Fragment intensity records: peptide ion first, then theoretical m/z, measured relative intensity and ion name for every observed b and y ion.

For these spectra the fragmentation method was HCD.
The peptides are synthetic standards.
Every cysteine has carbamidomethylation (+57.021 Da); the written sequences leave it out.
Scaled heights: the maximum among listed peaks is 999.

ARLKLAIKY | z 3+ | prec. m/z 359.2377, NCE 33
469.325,999 [b(4)+]
310.176,737 [y(2)+]
228.146,654 [b(2)+]
653.446,377 [b(6)+]
291.708,285 [b(5)++]
182.081,279 [y(1)+]
341.230,204 [b(3)+]
494.297,154 [y(4)+]
423.260,115 [y(3)+]
582.409,110 [b(5)+]
327.227,102 [b(6)++]
766.530,90 [b(7)+]
607.381,47 [y(5)+]
383.769,35 [b(7)++]
447.816,24 [b(8)++]
235.166,18 [b(4)++]

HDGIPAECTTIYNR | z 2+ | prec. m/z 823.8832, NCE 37
1224.568,999 [y(10)+]
253.093,615 [b(2)+]
310.115,593 [b(3)+]
423.199,259 [b(4)+]
1394.673,184 [y(12)+]
927.435,107 [y(7)+]
175.119,96 [y(1)+]
1509.700,83 [y(13)+]
1127.515,73 [y(9)+]
1056.478,64 [y(8)+]
767.405,42 [y(6)+]
666.357,37 [y(5)+]
565.309,35 [y(4)+]
452.225,34 [y(3)+]
289.162,31 [y(2)+]
1337.652,23 [y(11)+]

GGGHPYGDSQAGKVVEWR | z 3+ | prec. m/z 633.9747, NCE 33
796.397,999 [y(14)++]
309.131,605 [b(4)+]
688.378,587 [y(5)+]
361.198,503 [y(2)+]
873.494,432 [y(7)+]
589.309,403 [y(4)+]
944.531,287 [y(8)+]
747.870,204 [y(13)++]
666.339,188 [y(12)++]
741.295,159 [b(8)+]
580.315,144 [y(10)++]
490.241,140 [y(3)+]
1084.444,118 [b(12)+]
175.119,115 [y(1)+]
828.327,107 [b(9)+]
1027.423,104 [b(11)+]
816.473,100 [y(6)+]
1331.670,98 [y(12)+]
956.386,97 [b(10)+]
1159.622,71 [y(10)+]
656.307,66 [b(14)++]
414.667,64 [b(9)++]
569.247,59 [b(6)+]
437.251,51 [y(7)++]
472.769,51 [y(8)++]
406.183,41 [b(5)+]
1072.590,38 [y(9)+]
626.268,36 [b(7)+]
770.363,21 [b(16)++]
637.828,17 [y(11)++]
408.740,16 [y(6)++]
478.696,14 [b(10)++]
1494.734,13 [y(13)+]
371.151,10 [b(8)++]

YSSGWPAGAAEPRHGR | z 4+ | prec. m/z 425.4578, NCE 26
475.749,999 [y(9)++]
511.268,539 [y(10)++]
559.794,351 [y(11)++]
373.532,251 [y(11)+++]
311.680,221 [y(5)++]
581.235,115 [b(5)+]
411.720,82 [y(7)++]
447.239,47 [y(8)++]
251.103,31 [b(2)+]
175.119,31 [y(1)+]
678.288,22 [b(6)+]
622.353,15 [y(5)+]
369.199,13 [y(3)+]
681.345,13 [y(13)++]
395.156,12 [b(4)+]
376.202,12 [y(6)++]
232.140,12 [y(2)+]
435.558,11 [y(12)+++]

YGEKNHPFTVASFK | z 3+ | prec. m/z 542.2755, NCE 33
448.747,999 [y(8)++]
652.366,824 [y(6)+]
729.331,782 [b(6)+]
731.378,628 [y(13)++]
147.113,510 [y(1)+]
896.488,479 [y(8)+]
799.435,448 [y(7)+]
452.250,312 [y(4)+]
294.181,277 [y(2)+]
221.092,275 [b(2)+]
381.213,255 [y(3)+]
551.319,222 [y(5)+]
638.346,151 [y(11)++]
365.169,142 [b(6)++]
592.273,131 [b(5)+]
587.288,117 [b(10)++]
537.754,110 [b(9)++]
702.867,106 [y(12)++]
622.807,99 [b(11)++]
487.230,90 [b(8)++]
666.323,86 [b(12)++]
350.135,83 [b(3)+]
413.696,61 [b(7)++]
517.277,54 [y(9)++]
1033.547,52 [y(9)+]
478.230,45 [b(4)+]
1147.589,30 [y(10)+]
739.857,22 [b(13)++]
973.453,19 [b(8)+]
1331.638,12 [b(12)+]
1173.569,11 [b(10)+]
1074.500,11 [b(9)+]
1244.606,9 [b(11)+]
400.221,8 [y(7)++]

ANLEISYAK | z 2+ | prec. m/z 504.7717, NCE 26
186.087,999 [b(2)+]
581.329,965 [y(5)+]
710.372,788 [y(6)+]
823.456,766 [y(7)+]
468.245,429 [y(4)+]
299.171,187 [b(3)+]
469.253,111 [y(8)++]
381.213,101 [y(3)+]
218.150,100 [y(2)+]
412.232,97 [y(7)++]
428.214,77 [b(4)+]
147.113,66 [y(1)+]
937.499,50 [y(8)+]
541.298,11 [b(5)+]
628.330,5 [b(6)+]
791.393,2 [b(7)+]
291.168,2 [y(5)++]
862.430,2 [b(8)+]

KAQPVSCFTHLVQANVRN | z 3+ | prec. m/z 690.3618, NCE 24
871.444,999 [y(15)++]
635.324,616 [b(11)++]
800.437,504 [y(7)+]
578.782,490 [b(10)++]
701.369,427 [y(6)+]
684.858,363 [b(12)++]
1019.498,361 [b(9)+]
970.992,295 [y(17)++]
328.198,281 [b(3)+]
510.253,244 [b(9)++]
913.521,192 [y(8)+]
573.310,166 [y(5)+]
748.888,149 [b(13)++]
525.794,146 [y(9)++]
773.383,137 [y(13)++]
935.473,134 [y(16)++]
200.139,76 [b(2)+]
110.071,73 [Imm-H]
502.273,68 [y(4)+]
784.406,67 [b(14)++]
576.318,67 [y(10)++]
133.061,61 [y(1)+]
729.867,53 [y(12)++]
1050.580,44 [y(9)+]
918.450,42 [b(8)+]
289.162,37 [y(2)+]
890.962,33 [b(16)++]
841.428,32 [b(15)++]
649.852,31 [y(11)++]
822.917,31 [y(14)++]
524.319,28 [b(5)+]
771.382,24 [b(7)+]
388.230,21 [y(3)+]
1156.557,19 [b(10)+]
457.264,14 [y(8)++]
351.188,13 [y(6)++]

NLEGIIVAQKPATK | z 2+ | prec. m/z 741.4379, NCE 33
228.134,999 [b(2)+]
416.250,762 [y(4)+]
414.198,650 [b(4)+]
842.509,522 [y(8)+]
955.594,508 [y(9)+]
743.441,506 [y(7)+]
357.177,409 [b(3)+]
527.282,356 [b(5)+]
544.345,254 [y(5)+]
1125.699,179 [y(11)+]
672.404,145 [y(6)+]
248.160,136 [y(2)+]
640.366,121 [b(6)+]
147.113,118 [y(1)+]
1254.742,71 [y(12)+]
627.874,69 [y(12)++]
1068.678,44 [y(10)+]
319.198,40 [y(3)+]
739.435,35 [b(7)+]